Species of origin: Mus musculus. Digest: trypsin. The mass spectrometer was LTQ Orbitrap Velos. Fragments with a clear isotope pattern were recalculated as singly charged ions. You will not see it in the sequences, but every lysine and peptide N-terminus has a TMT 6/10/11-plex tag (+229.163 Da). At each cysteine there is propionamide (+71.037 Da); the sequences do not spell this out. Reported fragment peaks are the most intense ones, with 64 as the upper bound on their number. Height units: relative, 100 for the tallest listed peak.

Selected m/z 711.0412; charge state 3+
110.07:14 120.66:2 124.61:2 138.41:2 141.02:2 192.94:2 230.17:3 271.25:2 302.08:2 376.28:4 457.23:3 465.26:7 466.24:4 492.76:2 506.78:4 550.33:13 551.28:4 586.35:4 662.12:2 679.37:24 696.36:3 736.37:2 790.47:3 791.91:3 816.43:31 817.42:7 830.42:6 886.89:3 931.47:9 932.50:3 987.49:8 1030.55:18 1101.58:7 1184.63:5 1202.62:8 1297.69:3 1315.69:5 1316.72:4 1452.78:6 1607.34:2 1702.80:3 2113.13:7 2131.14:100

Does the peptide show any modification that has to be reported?
No, there is none to report.

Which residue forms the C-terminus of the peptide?
Lysine, symbol K.

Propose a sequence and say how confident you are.
LQDEDTVATLHECK, probability 99%

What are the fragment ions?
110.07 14 Imm-H
120.66 2 ?
124.61 2 ?
138.41 2 ?
141.02 2 ?
192.94 2 ?
230.17 3 tag ion
271.25 2 ?
302.08 2 ?
376.28 4 y(1)+
457.23 3 ?
465.26 7 y(5)++
466.24 4 ?
492.76 2 ?
506.78 4 y(6)-H2O++
550.33 13 y(2)+
551.28 4 ?
586.35 4 b(3)+
662.12 2 ?
679.37 24 y(3)+
696.36 3 ?
736.37 2 ?
790.47 3 ?
791.91 3 ?
816.43 31 y(4)+
817.42 7 ?
830.42 6 b(5)+
886.89 3 ?
931.47 9 b(6)+
932.50 3 ?
987.49 8 ?
1030.55 18 y(6)+
1101.58 7 b(8)+
1184.63 5 b(9)-H2O+
1202.62 8 b(9)+
1297.69 3 b(10)-H2O+
1315.69 5 b(10)+
1316.72 4 ?
1452.78 6 b(11)+
1607.34 2 ?
1702.80 3 ?
2113.13 7 ?
2131.14 100 precursor+

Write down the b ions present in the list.
b3, b5, b6, b8, b9, b10 and b11.

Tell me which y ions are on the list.
y1, y2, y3, y4, y5 and y6.

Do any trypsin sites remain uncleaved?
No missed sites.